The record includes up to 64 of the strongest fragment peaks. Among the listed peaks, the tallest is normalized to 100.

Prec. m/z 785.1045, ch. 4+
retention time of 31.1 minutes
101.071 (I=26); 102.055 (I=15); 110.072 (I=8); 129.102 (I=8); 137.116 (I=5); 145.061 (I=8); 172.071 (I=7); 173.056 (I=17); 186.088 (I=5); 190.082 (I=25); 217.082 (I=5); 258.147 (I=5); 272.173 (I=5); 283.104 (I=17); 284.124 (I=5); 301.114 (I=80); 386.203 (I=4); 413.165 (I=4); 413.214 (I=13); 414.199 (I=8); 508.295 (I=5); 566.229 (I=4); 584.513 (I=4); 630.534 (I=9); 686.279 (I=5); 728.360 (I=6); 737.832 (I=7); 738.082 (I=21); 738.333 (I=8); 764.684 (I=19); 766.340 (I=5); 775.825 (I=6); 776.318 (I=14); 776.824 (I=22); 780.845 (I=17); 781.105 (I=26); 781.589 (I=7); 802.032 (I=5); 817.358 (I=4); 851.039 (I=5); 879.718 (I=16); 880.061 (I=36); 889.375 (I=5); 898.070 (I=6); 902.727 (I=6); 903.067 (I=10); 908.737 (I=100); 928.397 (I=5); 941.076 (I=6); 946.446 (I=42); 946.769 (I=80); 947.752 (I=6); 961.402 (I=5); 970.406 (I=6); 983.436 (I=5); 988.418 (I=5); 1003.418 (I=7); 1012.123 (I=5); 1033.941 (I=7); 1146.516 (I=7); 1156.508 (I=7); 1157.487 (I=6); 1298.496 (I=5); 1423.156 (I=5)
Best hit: N(deam)GQISSEEPKQEEEREQGSDEISHHEK
Probability: 0.85
Other contenders: none in contention
PTMs: deamidation on N1
Chemical formula: C126H197N39O55
Calculated mass: 3136.3817 Da
Explained intensity: 50%
Backbone bonds with an ion: 7 of 26
Protein: Caldesmon (CALD1, Q05682)
Taxon: Homo sapiens
Labelled peaks: 101.071: imm. Q; 102.055: imm. E; 110.072: imm. H; 129.102: y1-H2O; 145.061: a2; 173.056: b2; 186.088: GQ internal; 217.082: SE internal; 258.147: y2-H2O; 283.104: b3-H2O; 301.114: b3; 386.203: a4; 413.214: y3; 414.199: b4; 764.684: y19^3+; 780.845: p-NH3^4+; 879.718: y22^3+; 908.737: y23^3+; 946.446: y24^3+; 961.402: y16-NH3^2+; 1033.941: y17^2+; 1146.516: y19^2+

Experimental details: Derived from Homo sapiens. Recorded for this sample: material: formalin-fixed paraffin-embedded tumor tissue; clinical group: diffuse large B-cell lymphoma; mixed: patient tumor and super-SILAC cell line standard; extract: tryptic peptides, strong anion exchange fractionation. The digest was prepared with trypsin. Fragmented using HCD.